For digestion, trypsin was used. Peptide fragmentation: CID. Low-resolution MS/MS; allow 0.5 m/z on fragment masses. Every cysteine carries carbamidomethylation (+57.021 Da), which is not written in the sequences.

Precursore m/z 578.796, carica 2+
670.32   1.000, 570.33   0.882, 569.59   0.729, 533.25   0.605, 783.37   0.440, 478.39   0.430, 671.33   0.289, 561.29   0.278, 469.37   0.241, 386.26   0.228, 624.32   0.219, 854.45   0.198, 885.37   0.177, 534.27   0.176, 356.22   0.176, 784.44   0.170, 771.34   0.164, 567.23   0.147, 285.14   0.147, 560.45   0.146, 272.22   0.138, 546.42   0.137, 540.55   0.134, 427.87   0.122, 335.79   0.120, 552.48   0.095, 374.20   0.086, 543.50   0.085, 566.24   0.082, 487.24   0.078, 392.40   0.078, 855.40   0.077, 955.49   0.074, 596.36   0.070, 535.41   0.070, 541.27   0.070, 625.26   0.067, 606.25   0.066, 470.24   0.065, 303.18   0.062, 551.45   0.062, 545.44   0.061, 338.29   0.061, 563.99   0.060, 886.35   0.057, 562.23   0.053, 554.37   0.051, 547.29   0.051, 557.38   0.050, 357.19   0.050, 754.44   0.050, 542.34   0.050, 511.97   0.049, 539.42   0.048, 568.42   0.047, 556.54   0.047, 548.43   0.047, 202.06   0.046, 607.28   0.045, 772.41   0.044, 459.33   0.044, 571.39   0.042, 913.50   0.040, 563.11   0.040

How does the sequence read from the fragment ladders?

Precursor m/z 578.796 at 2+ works out to 1155.577 Da neutral mass.

y ions: C-terminus first, starting mass water plus a proton (19.018):
y2 272.22: +253.20 = possibly P + R
y3 386.26: +114.04 = N
y4 533.25: +146.99 = F
y5 670.32: +137.07 = H
y6 783.37: +113.05 = L/I
y7 854.45: +71.08 = A
y8 955.49: +101.04 = T
Last y -> MH+ (whole peptide): 201.09 = possibly N + S

b series, N-terminal end first, starting from the mass of a proton (1.007):
b2 202.06: +201.05 = possibly N + S
b3 303.18: +101.12 = T
b4 374.20: +71.02 = A
b5 487.24: +113.04 = L/I
b6 624.32: +137.08 = H
b7 771.34: +147.02 = F
b8 885.37: +114.03 = N
Step from the last b ion to MH+ less water: 253.20 = possibly P + R

Reading, N- to C-terminus: <gap 201.05>TALHFN<gap 253.20> (unresolved stretches are given as masses). L stands for leucine or isoleucine, which have the same mass.

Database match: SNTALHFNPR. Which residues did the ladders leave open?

201.05: SN, 201.075 by calculation
253.20: PR, 253.154 by calculation
The whole peptide comes to 1155.579 Da, against 1155.577 measured.

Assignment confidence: 99%
Peak annotations: 202.06 b2 | 272.22 y2 | 285.14 b3-H2O | 303.18 b3 | 335.79 y5²⁺ | 356.22 b4-H2O | 374.20 b4 | 386.26 y3 | 392.40 y6²⁺ | 427.87 y7²⁺ | 469.37 y8-H2O²⁺ or b5-H2O | 478.39 y8²⁺ | 487.24 b5 | 533.25 y4 | 534.27 y4 M+1 | 569.59 parent-H2O²⁺ | 606.25 b6-H2O | 624.32 b6 | 625.26 b6 M+1 | 670.32 y5 | 671.33 y5 M+1 | 754.44 b7-NH3 | 771.34 b7 | 772.41 b7 M+1 | 783.37 y6 | 784.44 y6 M+1 | 854.45 y7 | 855.40 y7 M+1 | 885.37 b8 | 886.35 b8 M+1 | 955.49 y8